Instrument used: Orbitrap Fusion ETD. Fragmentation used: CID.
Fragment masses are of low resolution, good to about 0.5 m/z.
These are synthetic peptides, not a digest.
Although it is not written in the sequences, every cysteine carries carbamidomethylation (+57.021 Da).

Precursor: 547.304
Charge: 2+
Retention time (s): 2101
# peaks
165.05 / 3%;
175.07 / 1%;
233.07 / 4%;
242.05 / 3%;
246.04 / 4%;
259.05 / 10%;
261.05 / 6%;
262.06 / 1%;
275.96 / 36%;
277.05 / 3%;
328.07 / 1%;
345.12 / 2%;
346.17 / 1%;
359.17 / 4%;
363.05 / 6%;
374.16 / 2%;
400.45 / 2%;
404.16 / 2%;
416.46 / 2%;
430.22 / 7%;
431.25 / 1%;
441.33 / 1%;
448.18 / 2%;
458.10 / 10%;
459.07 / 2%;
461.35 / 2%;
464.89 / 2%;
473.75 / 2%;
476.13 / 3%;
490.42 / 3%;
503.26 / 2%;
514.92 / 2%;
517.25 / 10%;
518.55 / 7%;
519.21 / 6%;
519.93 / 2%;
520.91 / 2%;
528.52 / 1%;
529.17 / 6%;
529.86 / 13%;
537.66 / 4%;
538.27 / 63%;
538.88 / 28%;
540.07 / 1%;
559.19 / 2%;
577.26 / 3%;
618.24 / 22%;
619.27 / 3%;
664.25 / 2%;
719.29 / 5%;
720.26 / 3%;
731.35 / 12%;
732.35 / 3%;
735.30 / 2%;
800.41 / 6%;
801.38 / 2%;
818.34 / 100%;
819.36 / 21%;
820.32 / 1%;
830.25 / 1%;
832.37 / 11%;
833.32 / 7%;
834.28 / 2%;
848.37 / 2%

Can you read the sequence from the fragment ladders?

Precursor: m/z 547.304; charge: 2+; neutral mass: 1092.593 Da.

Beginning at water plus a proton (19.018), read the y ions from the C-terminus:
y2 246.04: +227.02 = tentatively A + R, or K/Q + V, or L/I + N, order unknown
y3 359.17: +113.13 = L/I
y4 430.22: +71.05 = A
y5 517.25: +87.03 = S
y6 618.24: +100.99 = T
y7 731.35: +113.11 = L/I
y8 818.34: +86.99 = S
From the last y ion to the intact peptide (MH+): 275.26 = tentatively C(+57.02) + D, or F + K/Q, or K/Q + M(+15.99), order unknown

Start at 1.007 (a proton) and follow the b series from the N-terminus:
b2 275.96: +274.95 = tentatively C(+57.02) + D, or F + K/Q, or K/Q + M(+15.99), order unknown
b3 363.05: +87.09 = S
b4 476.13: +113.08 = L/I
b5 577.26: +101.13 = T

These steps get as far as [274.95 Da]SLTSAL[227.02 Da], leaving the gaps open. L = Leu or Ile.

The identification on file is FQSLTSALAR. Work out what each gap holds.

The gap of 274.95 is FQ, calculated 275.127.
The gap of 227.02 is AR, calculated 227.138.
The whole peptide comes to 1092.593 Da, against 1092.593 measured.

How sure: confident, 99%
Ion assignments: 818.34 [y8], 538.27 [precursor-H2O^2], 275.96 [b2], 618.24 [y6], 819.36 [y8 M+1], 731.35 [y7], 517.25 [y5], 259.05 [b2-NH3], 458.10 [b4-H2O], 430.22 [y4], 800.41 [y8-H2O], 363.05 [b3], 359.17 [y3], 246.04 [y2], 476.13 [b4], 619.27 [y6 M+1], 577.26 [b5], 732.35 [y7 M+1], 473.75 [y9^2], 345.12 [b3-H2O], 431.25 [y4 M+1]